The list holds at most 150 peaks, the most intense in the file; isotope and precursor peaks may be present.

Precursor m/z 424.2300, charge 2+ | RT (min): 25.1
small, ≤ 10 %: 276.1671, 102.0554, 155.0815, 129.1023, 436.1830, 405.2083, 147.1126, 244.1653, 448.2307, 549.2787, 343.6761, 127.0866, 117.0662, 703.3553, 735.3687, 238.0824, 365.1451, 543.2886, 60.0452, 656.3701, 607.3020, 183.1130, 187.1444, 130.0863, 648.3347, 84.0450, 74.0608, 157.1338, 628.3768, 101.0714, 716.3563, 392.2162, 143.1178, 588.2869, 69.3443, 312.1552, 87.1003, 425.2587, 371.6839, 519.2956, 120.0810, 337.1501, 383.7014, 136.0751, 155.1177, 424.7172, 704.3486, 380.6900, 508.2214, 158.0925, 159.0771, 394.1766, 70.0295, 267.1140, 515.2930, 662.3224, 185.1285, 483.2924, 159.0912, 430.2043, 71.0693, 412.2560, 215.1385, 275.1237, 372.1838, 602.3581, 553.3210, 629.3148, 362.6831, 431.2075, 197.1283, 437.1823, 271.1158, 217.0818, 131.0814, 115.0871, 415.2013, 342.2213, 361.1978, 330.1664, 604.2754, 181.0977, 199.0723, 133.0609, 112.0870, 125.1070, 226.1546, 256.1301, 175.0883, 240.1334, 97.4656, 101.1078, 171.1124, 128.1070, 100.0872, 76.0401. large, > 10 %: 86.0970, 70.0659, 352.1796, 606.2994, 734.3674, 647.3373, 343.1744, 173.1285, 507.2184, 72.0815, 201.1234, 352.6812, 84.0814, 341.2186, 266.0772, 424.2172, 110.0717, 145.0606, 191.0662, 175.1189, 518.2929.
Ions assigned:
mz,ion
175.1189,y1
276.1671,y2
405.2083,y3
518.2929,y4
647.3373,y5
734.3674,y6
201.1234,b2
330.1664,b3
158.0925,y1-NH3
716.3563,y6-H2O
183.1130,b2-H2O
312.1552,b3-H2O
173.1285,a2
60.0452,S immonium
74.0608,T immonium
84.0450,E-H2O immonium
86.0970,L/I immonium
102.0554,E immonium
112.0870,R-NH3 immonium
87.1003,L/I immonium isotope
519.2956,y4 isotope
648.3347,y5 isotope
735.3687,y6 isotope
Peptide candidates:
1. LSELETR - 99%
Modifications: none; Elemental formula: C35H62N10O14; Theoretical neutral mass: 846.4447 Da; Precursor error: +0.9 ppm; Intensity explained: 35%; Bonds covered: 6 of 6; Observed mass: 846.445 Da; Order taken from the database: none

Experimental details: The sample was prepared from Methylocystis hydrogenophila. Conditions of this sample: strain: SC2; material: cells. The protease here was trypsin. Measured on Q Exactive.